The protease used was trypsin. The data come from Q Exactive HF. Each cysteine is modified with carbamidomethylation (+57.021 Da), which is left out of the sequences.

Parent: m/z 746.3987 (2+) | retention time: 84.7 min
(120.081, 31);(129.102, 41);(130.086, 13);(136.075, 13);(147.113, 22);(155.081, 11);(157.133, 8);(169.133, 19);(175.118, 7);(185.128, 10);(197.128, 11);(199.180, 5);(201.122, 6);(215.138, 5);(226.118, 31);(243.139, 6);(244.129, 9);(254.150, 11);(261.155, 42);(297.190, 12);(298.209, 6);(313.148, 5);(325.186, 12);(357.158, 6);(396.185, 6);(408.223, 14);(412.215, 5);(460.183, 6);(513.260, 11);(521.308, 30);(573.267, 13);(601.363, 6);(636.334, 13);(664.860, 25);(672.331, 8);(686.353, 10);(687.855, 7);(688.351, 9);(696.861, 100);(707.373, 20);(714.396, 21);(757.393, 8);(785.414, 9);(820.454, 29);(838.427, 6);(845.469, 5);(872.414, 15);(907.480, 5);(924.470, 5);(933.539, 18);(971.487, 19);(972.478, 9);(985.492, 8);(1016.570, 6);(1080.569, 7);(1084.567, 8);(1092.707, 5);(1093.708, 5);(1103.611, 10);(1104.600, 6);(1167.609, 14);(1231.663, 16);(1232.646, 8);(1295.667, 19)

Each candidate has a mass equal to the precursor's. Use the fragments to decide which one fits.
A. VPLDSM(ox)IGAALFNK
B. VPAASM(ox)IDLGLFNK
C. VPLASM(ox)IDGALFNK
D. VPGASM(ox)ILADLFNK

D fits best. b and y ions with a match: 10 for A, 12 for B, 10 for C and 20 for D.

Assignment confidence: confident
Peak identities: 120.08 imm(F), 129.10 y1-H2O, 130.09 y1-NH3, 147.11 y1, 155.08 int PG, 157.13 int LA-CO, 169.13 a2, 185.13 int LA, 197.13 b2, 226.12 int PGA, 244.13 y2-NH3, 254.15 b3, 261.16 y2, 297.19 a4, 313.15 int PGAS, 325.19 b4, 408.22 y3, 412.22 b5, 460.18 int PGASM(ox), 521.31 y4, 573.27 int PGASM(ox)I, 636.33 y5, 664.86 y13-CH4SO^2+, 672.33 b7, 687.86 y13-H2O^2+, 688.35 y13-NH3^2+, 696.86 y13^2+, 707.37 y6, 714.40 precursor-CH4SO^2+, 785.41 b8, 820.45 y7, 907.48 b10-CH4SO, 933.54 y8, 971.49 b10, 1016.57 y9-CH4SO, 1080.57 y9, 1084.57 b11, 1103.61 y10-CH4SO, 1167.61 y10, 1231.66 y12-CH4SO, 1295.67 y12